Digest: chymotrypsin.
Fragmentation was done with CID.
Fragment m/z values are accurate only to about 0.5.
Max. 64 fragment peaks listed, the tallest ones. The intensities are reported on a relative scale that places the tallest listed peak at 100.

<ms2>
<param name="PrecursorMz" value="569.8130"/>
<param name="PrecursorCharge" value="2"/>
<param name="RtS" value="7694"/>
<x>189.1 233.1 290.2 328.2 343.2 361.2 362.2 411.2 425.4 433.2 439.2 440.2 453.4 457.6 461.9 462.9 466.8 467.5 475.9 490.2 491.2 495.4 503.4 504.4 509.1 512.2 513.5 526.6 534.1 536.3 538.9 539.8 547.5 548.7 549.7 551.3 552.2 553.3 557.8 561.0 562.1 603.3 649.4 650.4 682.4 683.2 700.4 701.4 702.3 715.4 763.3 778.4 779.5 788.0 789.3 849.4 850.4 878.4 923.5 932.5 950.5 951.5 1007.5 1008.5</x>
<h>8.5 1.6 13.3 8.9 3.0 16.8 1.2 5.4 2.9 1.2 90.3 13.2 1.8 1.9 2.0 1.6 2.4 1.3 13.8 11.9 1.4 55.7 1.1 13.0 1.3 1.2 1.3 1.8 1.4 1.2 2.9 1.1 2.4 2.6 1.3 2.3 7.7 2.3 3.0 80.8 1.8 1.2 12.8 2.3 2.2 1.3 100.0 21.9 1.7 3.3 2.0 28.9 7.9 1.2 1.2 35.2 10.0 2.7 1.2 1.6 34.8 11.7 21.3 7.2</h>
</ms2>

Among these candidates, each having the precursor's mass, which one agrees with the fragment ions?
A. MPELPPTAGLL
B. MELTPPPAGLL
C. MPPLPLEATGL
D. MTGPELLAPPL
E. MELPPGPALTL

It is C, MPPLPLEATGL.

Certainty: 0.99
Fragment assignments: 189.1 = y2; 290.2 = y3; 343.2 = y4-H2O; 361.2 = y4; 362.2 = y4 iso1; 411.2 = a4; 439.2 = b4; 440.2 = b4 iso1; 490.2 = y5; 491.2 = y5 iso1; 536.3 = b5; 561.0 = prec-H2O++; 649.4 = b6; 650.4 = b6 iso1; 682.4 = y7-H2O; 700.4 = y7; 701.4 = y7 iso1; 778.4 = b7; 779.5 = b7 iso1; 849.4 = b8; 850.4 = b8 iso1; 950.5 = b9; 951.5 = b9 iso1; 1007.5 = y10 or b10